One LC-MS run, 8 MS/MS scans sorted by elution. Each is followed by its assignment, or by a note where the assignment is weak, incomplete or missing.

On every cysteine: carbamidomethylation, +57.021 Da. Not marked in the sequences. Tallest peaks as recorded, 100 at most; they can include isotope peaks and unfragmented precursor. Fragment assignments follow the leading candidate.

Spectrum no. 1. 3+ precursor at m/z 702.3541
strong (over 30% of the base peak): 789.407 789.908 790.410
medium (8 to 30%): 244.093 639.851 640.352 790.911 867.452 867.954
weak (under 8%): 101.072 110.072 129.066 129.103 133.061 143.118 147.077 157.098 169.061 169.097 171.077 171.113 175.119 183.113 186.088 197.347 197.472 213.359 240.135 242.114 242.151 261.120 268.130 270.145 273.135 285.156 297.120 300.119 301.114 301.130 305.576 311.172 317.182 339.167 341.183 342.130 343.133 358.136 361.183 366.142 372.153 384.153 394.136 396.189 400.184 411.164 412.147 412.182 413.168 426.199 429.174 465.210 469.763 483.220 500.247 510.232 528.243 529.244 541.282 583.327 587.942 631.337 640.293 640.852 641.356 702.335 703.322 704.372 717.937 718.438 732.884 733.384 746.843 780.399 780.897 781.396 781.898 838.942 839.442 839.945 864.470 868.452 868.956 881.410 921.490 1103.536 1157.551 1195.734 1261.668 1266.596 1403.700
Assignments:
| m/z | ion |
|---|---|
| 175.119 | y1 +R |
| 361.183 | y3 +GE |
| 469.763 | y9++ |
| 583.327 | y12++ +GAV |
| 639.851 | y13++ +P[Oxidation] |
| 704.372 | y14++ +E |
| 732.884 | y15++ +G |
| 789.407 | y16++ +P[Oxidation] |
| 838.942 | y17++ +V |
| 867.452 | y18++ +G |
| 129.066 | b2 +AG |
| 244.093 | b3 +D |
| 372.153 | b4 +Q |
| 429.174 | b5 +G |
| 528.243 | b6 +V |
| 864.470 | y8-NH3 |
| 921.490 | y9-NH3 |
| 1261.668 | y13-NH3 |
| 631.337 | y13-NH3++ |
| 780.399 | y16-H2O++ |
| 780.897 | y16-NH3++ |
| 411.164 | b5-H2O |
| 412.147 | b5-NH3 |
| 510.232 | b6-H2O |
| 101.072 | a2 |
| 500.247 | a6 |
| 129.103 | int GV-CO |
| 143.118 | int AV-CO |
| 157.098 | int GV |
| 171.077 | int P[Oxidation]G |
| 171.113 | int AV |
| 186.088 | int QG |
| 242.114 | int P[Oxidation]GA |
| 270.145 | int GVP[Oxidation] |
| 285.156 | int QGV |
| 300.119 | int P[Oxidation]GE |
| 301.114 | int GDQ |
| 341.183 | int P[Oxidation]GAV |
| 358.136 | int GDQG |
| 400.184 | int DQGV |
| 413.168 | int P[Oxidation]GEP[Oxidation] |
| 529.244 | b6 M+1 |
| 640.352 | y13++ M+1 |
| 640.852 | y13++ M+2 |
| 641.356 | y13++ M+3 |
| 733.384 | y15++ M+1 |
| 781.396 | y16-NH3++ M+1 |
| 781.898 | y16-NH3++ M+2 |
| 789.908 | y16++ M+1 |
| 790.410 | y16++ M+2 |
| 790.911 | y16++ M+3 |
| 839.442 | y17++ M+1 |
| 839.945 | y17++ M+2 |
| 867.954 | y18++ M+1 |
| 868.452 | y18++ M+2 |
| 868.956 | y18++ M+3 |
Proposed peptide: AGDQGVP[Oxidation]GEP[Oxidation]GAVGPLGPRGER
Confidence: tentative
Lower-ranked matches: none

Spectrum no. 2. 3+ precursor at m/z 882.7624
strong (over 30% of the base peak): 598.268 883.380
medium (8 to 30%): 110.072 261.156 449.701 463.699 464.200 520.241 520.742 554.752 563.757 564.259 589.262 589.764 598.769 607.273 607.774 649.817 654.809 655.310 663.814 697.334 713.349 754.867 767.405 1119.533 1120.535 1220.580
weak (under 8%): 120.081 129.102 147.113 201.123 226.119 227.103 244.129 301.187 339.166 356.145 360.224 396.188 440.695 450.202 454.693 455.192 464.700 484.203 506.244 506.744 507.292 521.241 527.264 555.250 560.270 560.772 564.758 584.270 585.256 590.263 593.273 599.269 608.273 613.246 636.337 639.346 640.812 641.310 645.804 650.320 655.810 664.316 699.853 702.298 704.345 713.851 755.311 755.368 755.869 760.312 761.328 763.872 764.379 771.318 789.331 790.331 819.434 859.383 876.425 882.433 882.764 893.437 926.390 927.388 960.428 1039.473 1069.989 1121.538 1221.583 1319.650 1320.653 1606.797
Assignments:
| m/z | ion |
|---|---|
| 147.113 | y1 +K |
| 261.156 | y2 +N |
| 360.224 | y3 +V |
| 507.292 | y4 +F |
| 636.337 | y5 +E |
| 893.437 | y7 +EQ |
| 1119.533 | y9 +PE |
| 560.270 | y9++ |
| 1220.580 | y10 +T |
| 1319.650 | y11 +V |
| 1606.797 | y14 +SSI |
| 702.298 | b5 |
| 789.331 | b6 +S |
| 926.390 | b7 +H |
| 463.699 | b7++ |
| 1039.473 | b8 +L |
| 520.241 | b8++ |
| 563.757 | b9++ +S |
| 607.273 | b10++ +S |
| 663.814 | b11++ +I |
| 713.349 | b12++ +V |
| 763.872 | b13++ +T |
| 1069.989 | b18++ |
| 129.102 | y1-H2O |
| 244.129 | y2-NH3 |
| 771.318 | b6-H2O |
| 454.693 | b7-H2O++ |
| 554.752 | b9-H2O++ |
| 598.268 | b10-H2O++ |
| 654.809 | b11-H2O++ |
| 704.345 | b12-H2O++ |
| 754.867 | b13-H2O++ |
| 876.425 | precursor-H2O+++ |
| 201.123 | int LS |
| 227.103 | int PE |
| 356.145 | int PEE |
| 484.203 | int PEEQ |
| 613.246 | int PEEQE |
| 760.312 | int PEEQEF |
| 110.072 | imm. H |
| 120.081 | imm. F |
| 455.192 | b7-H2O++ M+1 |
| 464.200 | b7++ M+1 |
| 464.700 | b7++ M+2 |
| 520.742 | b8++ M+1 |
| 521.241 | b8++ M+2 |
| 555.250 | b9-H2O++ M+1 |
| 560.772 | y9++ M+1 |
| 564.259 | b9++ M+1 |
| 564.758 | b9++ M+2 |
| 598.769 | b10-H2O++ M+1 |
| 599.269 | b10-H2O++ M+2 |
| 607.774 | b10++ M+1 |
| 608.273 | b10++ M+2 |
| 655.310 | b11-H2O++ M+1 |
| 655.810 | b11-H2O++ M+2 |
| 664.316 | b11++ M+1 |
| 713.851 | b12++ M+1 |
| 755.368 | b13-H2O++ M+1 |
| 755.869 | b13-H2O++ M+2 |
| 764.379 | b13++ M+1 |
| 790.331 | b6 M+1 |
| 927.388 | b7 M+1 |
| 1120.535 | y9 M+1 |
| 1121.538 | y9 M+2 |
| 1221.583 | y10 M+1 |
| 1320.653 | y11 M+1 |
Proposed peptide: CREQQSHLSSIVTPEEQEFVNK via the M+1 peak
Confidence: confident
Lower-ranked matches: none

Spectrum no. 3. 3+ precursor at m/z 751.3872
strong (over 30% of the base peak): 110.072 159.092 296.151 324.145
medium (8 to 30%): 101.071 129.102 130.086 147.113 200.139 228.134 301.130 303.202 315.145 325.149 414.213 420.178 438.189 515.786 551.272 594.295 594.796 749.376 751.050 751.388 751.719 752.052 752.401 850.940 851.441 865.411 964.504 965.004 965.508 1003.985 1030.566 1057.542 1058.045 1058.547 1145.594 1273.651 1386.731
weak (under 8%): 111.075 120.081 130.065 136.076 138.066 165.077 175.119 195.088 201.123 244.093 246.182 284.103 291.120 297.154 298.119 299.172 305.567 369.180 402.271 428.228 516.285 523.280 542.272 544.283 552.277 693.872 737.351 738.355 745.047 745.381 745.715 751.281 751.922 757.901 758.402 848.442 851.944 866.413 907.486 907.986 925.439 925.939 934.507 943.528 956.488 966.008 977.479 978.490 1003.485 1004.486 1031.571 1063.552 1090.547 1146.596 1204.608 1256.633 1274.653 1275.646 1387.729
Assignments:
| m/z | ion |
|---|---|
| 147.113 | y1 +K |
| 246.182 | y2 +V |
| 303.202 | y3 +G |
| 402.271 | y4 +V |
| 943.528 | y9 |
| 1030.566 | y10 +S |
| 515.786 | y10++ |
| 1145.594 | y11 +D |
| 1273.651 | y12 +Q |
| 1386.731 | y13 +I |
| 693.872 | y13++ |
| 757.901 | y14++ +Q |
| 850.940 | y15++ +W |
| 907.486 | y16++ +I |
| 964.504 | y17++ +N |
| 1057.542 | y18++ +W |
| 324.145 | b2 +HW |
| 438.189 | b3 +N |
| 551.272 | b4 +I |
| 737.351 | b5 +W |
| 369.180 | b5++ |
| 865.411 | b6 +Q |
| 925.439 | b15++ |
| 1003.485 | b17++ +VG |
| 129.102 | y1-H2O |
| 130.086 | y1-NH3 |
| 1256.633 | y12-NH3 |
| 420.178 | b3-H2O |
| 296.151 | a2 |
| 523.280 | a4 |
| 745.047 | precursor-H2O+++ |
| 745.381 | precursor-NH3+++ |
| 751.050 | precursor+++ |
| 200.139 | int NI-CO |
| 228.134 | int NI |
| 244.093 | int QD |
| 301.130 | int WN |
| 315.145 | int WQ |
| 414.213 | int WNI |
| 428.228 | int IWQ |
| 542.272 | int NIWQ |
| 101.071 | imm. Q |
| 110.072 | imm. H |
| 159.092 | imm. W |
| 111.075 | imm. H M+1 |
| 297.154 | a2 M+1 |
| 325.149 | b2 M+1 |
| 516.285 | y10++ M+1 |
| 552.277 | b4 M+1 |
| 738.355 | b5 M+1 |
| 745.715 | precursor-NH3+++ M+1 |
| 751.388 | precursor+++ M+1 |
| 751.719 | precursor+++ M+2 |
| 752.052 | precursor+++ M+3 |
| 758.402 | y14++ M+1 |
| 851.441 | y15++ M+1 |
| 851.944 | y15++ M+2 |
| 866.413 | b6 M+1 |
| 907.986 | y16++ M+1 |
| 925.939 | b15++ M+1 |
| 965.004 | y17++ M+1 |
| 965.508 | y17++ M+2 |
| 966.008 | y17++ M+3 |
| 1003.985 | b17++ M+1 |
| 1004.486 | b17++ M+2 |
| 1031.571 | y10 M+1 |
| 1058.045 | y18++ M+1 |
| 1058.547 | y18++ M+2 |
| 1146.596 | y11 M+1 |
| 1274.653 | y12 M+1 |
| 1275.646 | y12 M+2 |
| 1387.729 | y13 M+1 |
Proposed peptide: HWNIWQIQDSAGREQVGVK via the M+1 peak
Confidence: confident
Lower-ranked matches: none

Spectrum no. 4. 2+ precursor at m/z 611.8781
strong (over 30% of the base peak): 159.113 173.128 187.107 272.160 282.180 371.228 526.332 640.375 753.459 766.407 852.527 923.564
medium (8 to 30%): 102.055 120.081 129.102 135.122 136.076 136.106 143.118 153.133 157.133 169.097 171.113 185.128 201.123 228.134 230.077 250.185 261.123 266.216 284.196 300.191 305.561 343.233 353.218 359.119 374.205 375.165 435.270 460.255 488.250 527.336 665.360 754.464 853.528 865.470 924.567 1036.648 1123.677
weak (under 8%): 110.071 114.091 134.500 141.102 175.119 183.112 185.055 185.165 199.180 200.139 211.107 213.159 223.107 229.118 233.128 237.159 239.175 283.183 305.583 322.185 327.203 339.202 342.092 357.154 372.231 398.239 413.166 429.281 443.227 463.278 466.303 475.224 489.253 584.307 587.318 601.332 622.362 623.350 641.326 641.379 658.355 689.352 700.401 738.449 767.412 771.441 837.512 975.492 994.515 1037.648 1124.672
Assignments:
| m/z | ion |
|---|---|
| 153.133 | y1 +K[Label:13C(6)] |
| 266.216 | y2 +I |
| 429.281 | y3 +Y |
| 526.332 | y4 +P |
| 640.375 | y5 +N |
| 753.459 | y6 +L |
| 852.527 | y7 +V |
| 923.564 | y8 +A |
| 1036.648 | y9 +L |
| 1123.677 | y10 +S |
| 187.107 | b2 +VS |
| 300.191 | b3 +L |
| 371.228 | b4 +A |
| 135.122 | y1-H2O |
| 136.106 | y1-NH3 |
| 623.350 | y5-NH3 |
| 169.097 | b2-H2O |
| 282.180 | b3-H2O |
| 353.218 | b4-H2O |
| 159.113 | a2 |
| 343.233 | a4 |
| 143.118 | int AV-CO |
| 157.133 | int LA-CO |
| 171.113 | int AV |
| 173.128 | int SL-CO |
| 183.112 | int SL-H2O |
| 185.128 | int LA |
| 185.165 | int VL-CO |
| 200.139 | int LN-CO |
| 201.123 | int SL |
| 213.159 | int VL |
| 228.134 | int LN |
| 233.128 | int PY-CO |
| 261.123 | int PY |
| 272.160 | int SLA |
| 284.196 | int LAV |
| 327.203 | int VLN |
| 374.205 | int PYI |
| 375.165 | int NPY |
| 398.239 | int AVLN |
| 488.250 | int LNPY |
| 136.076 | imm. Y |
| 283.183 | b3-H2O M+1 |
| 372.231 | b4 M+1 |
| 489.253 | int LNPY M+1 |
| 527.336 | y4 M+1 |
| 641.379 | y5 M+1 |
| 754.464 | y6 M+1 |
| 853.528 | y7 M+1 |
| 924.567 | y8 M+1 |
| 1037.648 | y9 M+1 |
| 1124.672 | y10 M+1 |
Proposed peptide: VSLAVLNPYIK[Label:13C(6)]
Confidence: confident
Lower-ranked matches: none

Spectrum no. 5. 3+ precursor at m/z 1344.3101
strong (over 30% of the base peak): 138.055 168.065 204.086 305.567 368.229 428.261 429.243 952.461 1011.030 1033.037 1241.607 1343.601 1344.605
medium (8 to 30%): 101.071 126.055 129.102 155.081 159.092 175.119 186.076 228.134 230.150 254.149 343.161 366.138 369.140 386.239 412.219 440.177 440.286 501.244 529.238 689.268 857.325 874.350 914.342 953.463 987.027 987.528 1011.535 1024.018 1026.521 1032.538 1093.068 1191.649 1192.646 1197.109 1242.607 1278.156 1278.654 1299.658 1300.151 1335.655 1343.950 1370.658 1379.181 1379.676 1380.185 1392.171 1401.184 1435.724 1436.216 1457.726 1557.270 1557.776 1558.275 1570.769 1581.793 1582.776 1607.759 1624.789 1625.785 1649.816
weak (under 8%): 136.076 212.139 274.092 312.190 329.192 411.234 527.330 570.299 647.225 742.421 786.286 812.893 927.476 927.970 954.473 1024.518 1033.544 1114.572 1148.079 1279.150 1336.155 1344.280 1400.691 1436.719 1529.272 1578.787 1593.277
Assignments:
| m/z | ion |
|---|---|
| 175.119 | y1 +R |
| 428.261 | y4 +PGV |
| 527.330 | y5 +V |
| 742.421 | y7 +NT |
| 1624.789 | y15 |
| 812.893 | y15++ |
| 927.476 | y17++ +TK |
| 1032.538 | y19++ +PI |
| 1299.658 | y24++ |
| 1400.691 | y26++ +SD |
| 1578.787 | y29++ +GWL |
| 228.134 | b3 +GGL |
| 343.161 | b4 +D |
| 529.238 | b5 +W |
| 689.268 | b6 +C |
| 874.350 | b8 +NA |
| 411.234 | y4-NH3 |
| 1607.759 | y15-NH3 |
| 1024.018 | y19-NH3++ |
| 1392.171 | y26-NH3++ |
| 786.286 | b7-NH3 |
| 857.325 | b8-NH3 |
| 914.342 | b9-NH3 |
| 501.244 | a5 |
| 254.149 | int VPG |
| 312.190 | int PIT |
| 412.219 | int NTVP |
| 440.286 | int PITK |
| 101.071 | imm. Q |
| 136.076 | imm. Y |
| 159.092 | imm. W |
| 927.970 | y17++ M+1 |
| 1024.518 | y19-NH3++ M+1 |
| 1033.037 | y19++ M+1 |
| 1033.544 | y19++ M+2 |
| 1300.151 | y24++ M+1 |
| 1401.184 | y26++ M+1 |
| 1625.785 | y15 M+1 |
Proposed peptide: GGLDWCNAGWLSDGSVQYPITKPREPCGGQ[Deamidated]NTVPGVR via the M+1 peak
Confidence: fairly confident
Lower-ranked matches: GGLDWCNAGWLSDGSVQYPITKPREPCGGQN[Deamidated]TVPGVR via the M+1 peak - doubtful

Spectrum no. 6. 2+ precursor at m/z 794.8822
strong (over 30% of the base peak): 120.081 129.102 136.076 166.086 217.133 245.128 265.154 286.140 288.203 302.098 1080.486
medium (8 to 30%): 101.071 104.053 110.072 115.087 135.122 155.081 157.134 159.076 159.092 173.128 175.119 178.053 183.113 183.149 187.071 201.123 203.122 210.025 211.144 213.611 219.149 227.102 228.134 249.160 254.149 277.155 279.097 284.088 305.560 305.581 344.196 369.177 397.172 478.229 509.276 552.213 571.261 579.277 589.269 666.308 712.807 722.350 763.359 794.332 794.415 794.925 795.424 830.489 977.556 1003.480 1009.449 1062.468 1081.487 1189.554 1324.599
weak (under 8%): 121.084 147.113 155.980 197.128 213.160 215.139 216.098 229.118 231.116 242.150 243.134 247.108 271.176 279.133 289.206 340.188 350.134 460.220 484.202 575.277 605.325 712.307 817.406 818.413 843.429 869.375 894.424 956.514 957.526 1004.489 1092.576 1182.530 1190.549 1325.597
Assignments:
| m/z | ion |
|---|---|
| 166.086 | y1 +F |
| 265.154 | y2 +V |
| 509.276 | y4 +PF |
| 187.071 | b2 +EG |
| 302.098 | b3 +D |
| 894.424 | b8 |
| 1009.449 | b9 +D |
| 1080.486 | b10 +A |
| 589.269 | b11++ +P |
| 1324.599 | b12 +F |
| 579.277 | y10-NH3++ |
| 284.088 | b3-H2O |
| 397.172 | b4-H2O |
| 484.202 | b5-H2O |
| 1062.468 | b10-H2O |
| 159.076 | a2 |
| 286.140 | int GDL |
| 344.196 | int PFV |
| 350.134 | int YDA |
| 478.229 | int KYDA |
| 120.081 | imm. F |
| 136.076 | imm. Y |
| 121.084 | imm. F M+1 |
| 1081.487 | b10 M+1 |
| 1325.597 | b12 M+1 |
Proposed peptide: EGDLSTKYDAPFVF
Confidence: confident
Lower-ranked matches: none

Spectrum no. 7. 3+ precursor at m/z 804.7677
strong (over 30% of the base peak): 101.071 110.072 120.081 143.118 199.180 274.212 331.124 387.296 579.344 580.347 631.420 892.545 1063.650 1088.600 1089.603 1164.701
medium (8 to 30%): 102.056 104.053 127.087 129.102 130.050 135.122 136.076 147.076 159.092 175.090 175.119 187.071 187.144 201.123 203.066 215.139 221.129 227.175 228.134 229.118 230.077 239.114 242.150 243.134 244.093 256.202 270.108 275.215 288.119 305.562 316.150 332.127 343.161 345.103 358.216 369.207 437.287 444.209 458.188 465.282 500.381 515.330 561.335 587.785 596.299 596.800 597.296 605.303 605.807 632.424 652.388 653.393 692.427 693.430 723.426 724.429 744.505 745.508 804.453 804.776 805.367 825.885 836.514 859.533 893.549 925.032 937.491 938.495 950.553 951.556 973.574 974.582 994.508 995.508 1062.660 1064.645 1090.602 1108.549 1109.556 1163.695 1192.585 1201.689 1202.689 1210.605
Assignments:
| m/z | ion |
|---|---|
| 175.119 | y1 +R |
| 515.330 | y4 +NIL |
| 652.388 | y5 +H |
| 723.426 | y6 +A |
| 836.514 | y7 +L |
| 950.553 | y8 +N |
| 925.032 | y16++ |
| 187.071 | b2 +AD |
| 288.119 | b3 +T |
| 270.108 | b3-H2O |
| 101.071 | imm. Q |
| 104.053 | imm. M |
| 110.072 | imm. H |
| 120.081 | imm. F |
| 653.393 | y5 M+1 |
| 724.429 | y6 M+1 |
| 951.556 | y8 M+1 |
Proposed peptide: ADTFQGLKN[Deamidated]LMQLNLAHNILR via the M+1 peak
Confidence: leaning
Lower-ranked matches: ADTFQGLKNLMQ[Deamidated]LNLAHNILR via the M+1 peak - doubtful

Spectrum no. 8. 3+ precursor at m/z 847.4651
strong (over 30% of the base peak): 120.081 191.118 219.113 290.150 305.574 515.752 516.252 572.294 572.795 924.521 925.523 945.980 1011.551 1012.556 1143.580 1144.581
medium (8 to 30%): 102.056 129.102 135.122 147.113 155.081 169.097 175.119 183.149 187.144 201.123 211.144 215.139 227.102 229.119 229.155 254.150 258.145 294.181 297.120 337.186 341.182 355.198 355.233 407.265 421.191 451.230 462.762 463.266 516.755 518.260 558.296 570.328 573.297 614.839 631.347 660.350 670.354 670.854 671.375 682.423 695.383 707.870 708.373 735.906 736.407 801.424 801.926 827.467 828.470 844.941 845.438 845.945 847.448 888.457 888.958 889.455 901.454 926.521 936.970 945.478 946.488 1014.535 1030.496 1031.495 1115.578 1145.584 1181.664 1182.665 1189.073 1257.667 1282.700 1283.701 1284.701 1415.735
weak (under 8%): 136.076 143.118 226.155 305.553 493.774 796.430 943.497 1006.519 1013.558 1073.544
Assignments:
| m/z | ion |
|---|---|
| 147.113 | y1 +K |
| 294.181 | y2 +F |
| 407.265 | y3 +L |
| 570.328 | y4 +Y |
| 671.375 | y5 +T |
| 827.467 | y7 +GV |
| 924.521 | y8 +P |
| 462.762 | y8++ |
| 1011.551 | y9 +S |
| 1181.664 | y11 +GL |
| 1282.700 | y12 +T |
| 211.144 | b2 +LP |
| 695.383 | b6 |
| 796.430 | b7 +T |
| 943.497 | b8 +F |
| 1014.535 | b9 +A |
| 1143.580 | b10 +E |
| 572.294 | b10++ |
| 707.870 | b13++ +ITG |
| 129.102 | y1-H2O |
| 670.354 | b12-H2O++ |
| 183.149 | a2 |
| 1115.578 | a10 |
| 254.150 | int PGV |
| 258.145 | int GLS |
| 341.182 | int SPGV |
| 355.198 | int GLSP |
| 518.260 | int PGVTY |
| 631.347 | int PGVTYL |
| 102.056 | imm. E |
| 120.081 | imm. F |
| 136.076 | imm. Y |
| 463.266 | y8++ M+1 |
| 572.795 | b10++ M+1 |
| 573.297 | b10++ M+2 |
| 670.854 | b12-H2O++ M+1 |
| 708.373 | b13++ M+1 |
| 828.470 | y7 M+1 |
| 925.523 | y8 M+1 |
| 926.521 | y8 M+2 |
| 1012.556 | y9 M+1 |
| 1013.558 | y9 M+2 |
| 1144.581 | b10 M+1 |
| 1145.584 | b10 M+2 |
| 1182.665 | y11 M+1 |
| 1283.701 | y12 M+1 |
| 1284.701 | y12 M+2 |
Proposed peptide: LPVNRN[Deamidated]TFAEITGLSPGVTYLFK via the M+2 peak
Confidence: tentative
Lower-ranked matches: LPVN[Deamidated]RNTFAEITGLSPGVTYLFK via the M+2 peak - doubtful

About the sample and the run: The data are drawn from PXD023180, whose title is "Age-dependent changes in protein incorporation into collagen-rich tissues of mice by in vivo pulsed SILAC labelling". The sample originates from Mus musculus. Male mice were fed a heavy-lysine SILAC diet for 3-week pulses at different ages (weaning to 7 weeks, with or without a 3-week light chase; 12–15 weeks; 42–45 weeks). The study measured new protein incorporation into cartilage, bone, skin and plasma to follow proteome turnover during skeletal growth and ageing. The sample: treatment: pulsed SILAC heavy lysine diet. Digestion: trypsin. For these spectra the fragmentation method was HCD.